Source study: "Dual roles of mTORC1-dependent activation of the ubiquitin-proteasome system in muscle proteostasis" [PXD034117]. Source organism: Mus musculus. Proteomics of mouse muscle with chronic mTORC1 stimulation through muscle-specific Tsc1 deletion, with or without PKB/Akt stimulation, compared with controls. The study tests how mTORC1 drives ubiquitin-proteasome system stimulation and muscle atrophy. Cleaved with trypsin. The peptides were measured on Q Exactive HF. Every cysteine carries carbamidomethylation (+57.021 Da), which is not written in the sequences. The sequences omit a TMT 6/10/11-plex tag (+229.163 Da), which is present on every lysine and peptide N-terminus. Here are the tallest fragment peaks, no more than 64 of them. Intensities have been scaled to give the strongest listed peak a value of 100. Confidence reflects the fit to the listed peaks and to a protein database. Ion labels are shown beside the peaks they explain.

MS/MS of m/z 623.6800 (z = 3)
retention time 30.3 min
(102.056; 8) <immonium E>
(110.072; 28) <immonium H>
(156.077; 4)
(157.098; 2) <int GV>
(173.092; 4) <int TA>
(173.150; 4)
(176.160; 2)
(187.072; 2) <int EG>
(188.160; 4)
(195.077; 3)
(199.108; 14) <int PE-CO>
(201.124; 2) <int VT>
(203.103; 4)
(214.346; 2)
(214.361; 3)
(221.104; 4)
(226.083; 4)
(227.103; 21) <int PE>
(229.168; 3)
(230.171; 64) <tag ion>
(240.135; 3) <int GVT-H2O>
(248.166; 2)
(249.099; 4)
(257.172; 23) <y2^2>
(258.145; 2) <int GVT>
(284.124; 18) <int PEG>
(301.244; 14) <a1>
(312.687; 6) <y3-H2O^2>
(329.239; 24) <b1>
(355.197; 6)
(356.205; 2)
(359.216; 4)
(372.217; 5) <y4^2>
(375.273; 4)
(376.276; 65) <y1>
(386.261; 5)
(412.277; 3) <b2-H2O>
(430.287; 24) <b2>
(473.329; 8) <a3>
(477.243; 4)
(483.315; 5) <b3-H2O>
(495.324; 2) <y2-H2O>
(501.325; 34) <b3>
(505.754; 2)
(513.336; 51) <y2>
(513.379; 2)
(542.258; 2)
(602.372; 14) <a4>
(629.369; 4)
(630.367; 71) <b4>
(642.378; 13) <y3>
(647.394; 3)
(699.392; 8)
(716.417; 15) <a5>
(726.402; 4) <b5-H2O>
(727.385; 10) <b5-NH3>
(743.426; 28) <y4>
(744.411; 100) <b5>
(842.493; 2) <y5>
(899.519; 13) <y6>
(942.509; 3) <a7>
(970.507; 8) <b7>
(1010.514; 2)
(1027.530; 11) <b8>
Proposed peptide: VTAENPEGVTEHK
ID confidence: confident
Chemical formula: C75[13C]8H135N19[15N]2O27
Mass error: +7.3 ppm
Bonds covered: 11 of 12